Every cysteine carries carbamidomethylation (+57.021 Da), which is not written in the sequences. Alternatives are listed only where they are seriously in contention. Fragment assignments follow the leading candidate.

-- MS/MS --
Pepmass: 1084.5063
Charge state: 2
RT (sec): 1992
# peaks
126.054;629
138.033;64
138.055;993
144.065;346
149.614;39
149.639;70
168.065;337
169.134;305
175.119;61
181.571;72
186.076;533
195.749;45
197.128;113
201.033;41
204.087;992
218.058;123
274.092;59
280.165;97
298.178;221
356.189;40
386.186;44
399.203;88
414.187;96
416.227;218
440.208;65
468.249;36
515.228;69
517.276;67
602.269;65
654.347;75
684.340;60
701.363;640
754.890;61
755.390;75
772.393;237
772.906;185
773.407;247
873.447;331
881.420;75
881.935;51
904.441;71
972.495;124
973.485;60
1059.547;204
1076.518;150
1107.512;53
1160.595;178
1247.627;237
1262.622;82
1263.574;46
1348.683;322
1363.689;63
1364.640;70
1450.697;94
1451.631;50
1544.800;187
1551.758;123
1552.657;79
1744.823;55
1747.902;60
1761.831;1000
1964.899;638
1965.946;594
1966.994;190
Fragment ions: [(138.06, "ox HexNAc fragment"), (144.07, "ox HexNAc fragment"), (168.07, "ox HexNAc-2H2O"), (169.13, "int(PV-CO)"), (175.12, "y1"), (186.08, "ox HexNAc-H2O"), (197.13, "int(PV)"), (204.09, "ox HexNAc"), (218.06, "b2"), (280.17, "int(PVT-H2O)"), (298.18, "int(PVT)"), (386.19, "a4"), (399.20, "y4-NH3"), (414.19, "b4"), (416.23, "y4"), (515.23, "b5"), (517.28, "y5"), (602.27, "b6"), (684.34, "y7-NH3"), (701.36, "y7"), (772.39, "y8"), (772.91, "y16++"), (773.41, "y16++ iso1"), (873.45, "y9"), (881.42, "Y0++"), (972.50, "y10"), (1059.55, "y11"), (1160.60, "y12"), (1247.63, "y13"), (1348.68, "y14"), (1544.80, "y16"), (1761.83, "Y0"), (1964.90, "Y1")]
Peptide call: GCPVTSTSVTAPSTPSGR and O-linked sugar of composition HexNAc2 (+406.159 Da), position not fixed by the fragments
Reliability: 0.90
Neutral mass: 2166.998 Da

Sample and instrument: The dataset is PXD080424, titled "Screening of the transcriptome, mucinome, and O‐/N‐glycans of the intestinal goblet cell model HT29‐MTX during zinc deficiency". Species of origin: Homo sapiens. The proteins were cleaved with trypsin. Instrument used: Orbitrap Eclipse. Fragmentation used: HCD.